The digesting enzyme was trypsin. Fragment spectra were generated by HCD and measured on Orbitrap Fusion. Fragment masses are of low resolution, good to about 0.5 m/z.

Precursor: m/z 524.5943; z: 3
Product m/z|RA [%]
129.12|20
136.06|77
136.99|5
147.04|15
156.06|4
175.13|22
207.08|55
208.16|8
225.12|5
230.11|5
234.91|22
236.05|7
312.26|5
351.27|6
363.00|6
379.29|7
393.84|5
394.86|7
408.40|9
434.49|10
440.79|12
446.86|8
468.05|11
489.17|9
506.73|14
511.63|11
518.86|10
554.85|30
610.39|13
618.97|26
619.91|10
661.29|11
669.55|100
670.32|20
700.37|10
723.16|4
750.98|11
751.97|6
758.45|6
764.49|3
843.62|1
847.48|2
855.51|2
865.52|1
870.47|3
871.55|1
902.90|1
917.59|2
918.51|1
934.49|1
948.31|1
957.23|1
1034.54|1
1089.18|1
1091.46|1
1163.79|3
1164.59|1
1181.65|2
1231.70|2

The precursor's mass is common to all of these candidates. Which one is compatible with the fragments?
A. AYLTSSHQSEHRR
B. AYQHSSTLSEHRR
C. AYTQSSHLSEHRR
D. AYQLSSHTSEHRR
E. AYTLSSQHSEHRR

C.

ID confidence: 0.99
Fragment matches: 669.55 y11(2+); 136.06 immonium Y; 207.08 a2; 554.85 y9(2+); 618.97 y10(2+); 234.91 b2; 175.13 y1; 468.05 y3; 511.63 y8(2+); 750.98 y12(2+); 518.86 parent-H2O(3+); 446.86 y11(3+) or b4-NH3; 312.26 y7(3+)